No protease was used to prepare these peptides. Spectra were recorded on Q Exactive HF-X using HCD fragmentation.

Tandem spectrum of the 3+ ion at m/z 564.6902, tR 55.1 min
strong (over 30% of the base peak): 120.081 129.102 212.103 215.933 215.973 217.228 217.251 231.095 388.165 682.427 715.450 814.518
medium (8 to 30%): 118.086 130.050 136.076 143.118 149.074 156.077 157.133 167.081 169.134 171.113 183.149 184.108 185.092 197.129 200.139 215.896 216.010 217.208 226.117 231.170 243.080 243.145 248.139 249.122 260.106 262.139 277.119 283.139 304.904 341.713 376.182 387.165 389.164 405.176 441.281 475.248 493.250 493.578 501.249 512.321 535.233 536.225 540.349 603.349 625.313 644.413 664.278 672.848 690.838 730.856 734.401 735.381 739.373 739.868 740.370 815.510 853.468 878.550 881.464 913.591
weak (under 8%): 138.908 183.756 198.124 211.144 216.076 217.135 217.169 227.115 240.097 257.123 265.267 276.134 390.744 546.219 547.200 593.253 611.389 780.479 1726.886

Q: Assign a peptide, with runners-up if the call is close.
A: VAAKAVAAPVVAARSVLV
Assignment confidence: 0.99

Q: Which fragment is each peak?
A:
mz,ion
682.427,b8
814.518,y8
715.450,y7
878.550,b10
644.413,y6
171.113,b2
143.118,a2
441.281,b5
913.591,y9
341.713,b8++
118.086,y1
540.349,b6
231.170,y2
611.389,b7